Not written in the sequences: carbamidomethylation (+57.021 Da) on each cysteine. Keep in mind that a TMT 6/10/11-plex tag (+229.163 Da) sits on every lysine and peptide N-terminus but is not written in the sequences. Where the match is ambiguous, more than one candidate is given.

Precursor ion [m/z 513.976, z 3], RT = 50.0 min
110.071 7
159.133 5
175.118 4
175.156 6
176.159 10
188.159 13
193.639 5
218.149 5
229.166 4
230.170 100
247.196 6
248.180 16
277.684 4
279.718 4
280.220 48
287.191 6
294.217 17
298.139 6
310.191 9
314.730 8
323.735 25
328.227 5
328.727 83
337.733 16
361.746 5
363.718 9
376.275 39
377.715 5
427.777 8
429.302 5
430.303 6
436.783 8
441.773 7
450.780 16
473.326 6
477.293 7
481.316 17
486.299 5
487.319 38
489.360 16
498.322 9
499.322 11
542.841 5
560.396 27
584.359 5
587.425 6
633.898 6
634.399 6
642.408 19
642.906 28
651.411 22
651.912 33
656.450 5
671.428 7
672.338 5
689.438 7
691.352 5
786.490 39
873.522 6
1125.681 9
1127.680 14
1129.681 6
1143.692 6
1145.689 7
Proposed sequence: KS[+79.9663]PEALK
Assignment confidence: 0.99
Monoisotopic mass: 1538.9042 Da | Matched intensity: 43% | Bonds covered: 6 of 6 | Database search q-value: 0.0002 | Protein: Histone acetyltransferase KAT6A (KAT6A, Q92794) | Location: 953-959 | Protein's organism: Homo sapiens | Order taken from the database: none
Fragment matches:
230.17  intact tag
328.73  b2-H3PO4^2+
786.49  y5
376.28  y1
560.40  y3
481.32  precursor-H3PO4^3+
294.22  b1^2+
489.36  y2
671.43  y4-H2O
441.77  b4-H3PO4^2+
689.44  y4
477.29  b5-H3PO4^2+
298.14  int(PEA)
587.43  b1
656.45  b2-H3PO4
377.72  b2^2+

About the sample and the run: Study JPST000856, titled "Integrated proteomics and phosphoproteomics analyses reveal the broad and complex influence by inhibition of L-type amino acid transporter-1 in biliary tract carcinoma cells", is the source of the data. Species of origin: Homo sapiens. Sample details: strain: KKU-213; material: biliary tract cancer cells; extract: IMAC phosphopeptide enrichment. The proteins were cleaved with trypsin. Instrument = Q Exactive.